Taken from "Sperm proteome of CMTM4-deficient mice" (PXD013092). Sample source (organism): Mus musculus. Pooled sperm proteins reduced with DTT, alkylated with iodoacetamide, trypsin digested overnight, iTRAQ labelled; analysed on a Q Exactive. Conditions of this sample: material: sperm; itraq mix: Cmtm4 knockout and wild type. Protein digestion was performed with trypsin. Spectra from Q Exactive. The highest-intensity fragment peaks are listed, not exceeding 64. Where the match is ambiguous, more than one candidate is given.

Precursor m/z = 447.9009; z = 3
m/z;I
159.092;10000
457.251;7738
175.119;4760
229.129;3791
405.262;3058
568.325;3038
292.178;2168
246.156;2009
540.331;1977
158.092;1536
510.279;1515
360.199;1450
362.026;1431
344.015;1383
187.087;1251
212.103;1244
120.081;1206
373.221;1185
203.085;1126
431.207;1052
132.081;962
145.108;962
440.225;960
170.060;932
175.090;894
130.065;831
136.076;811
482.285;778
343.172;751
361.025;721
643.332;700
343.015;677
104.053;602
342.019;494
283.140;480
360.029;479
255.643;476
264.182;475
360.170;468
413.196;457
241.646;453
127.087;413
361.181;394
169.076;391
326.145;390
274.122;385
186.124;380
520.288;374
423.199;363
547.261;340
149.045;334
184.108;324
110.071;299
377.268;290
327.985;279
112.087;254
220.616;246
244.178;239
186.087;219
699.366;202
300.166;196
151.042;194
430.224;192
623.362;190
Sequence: (+144.10)-FLYMWPNAR (prob. 99%)
Modified residues: an iTRAQ 4-plex tag on the N-terminus
Formula: C62[13C]3H92N15[15N]O13S
Calculated monoisotopic mass: 1340.6821 Da
Precursor mass error: -1.0 ppm
Matched intensity: 69%
Backbone bonds with an ion: 8 of 8
Protein match: Methylcrotonoyl-CoA carboxylase beta chain, mitochondrial (Mccc2, Q3ULD5)
Location: 461-469
Organism: Mus musculus
Order taken from the database: none
Fragment assignments:
  104.053 imm M
  112.087 imm R-NH3
  120.081 imm F
  136.076 imm Y
  145.108 cleaved tag
  158.092 y1-NH3+
  159.092 imm W
  175.119 y1+
  184.108 internal PN-CO
  186.087 internal NA
  212.103 internal PN
  220.616 y4-NH3++
  229.129 y4++
  246.156 y2+
  264.182 a1+
  283.140 internal PNA
  292.178 b1+
  343.172 y3-NH3+
  360.199 y3+
  377.268 a2+
  405.262 b2+
  440.225 y4-NH3+
  457.251 y4+
  540.331 a3+
  568.325 b3+
  643.332 y5+
  699.366 b4+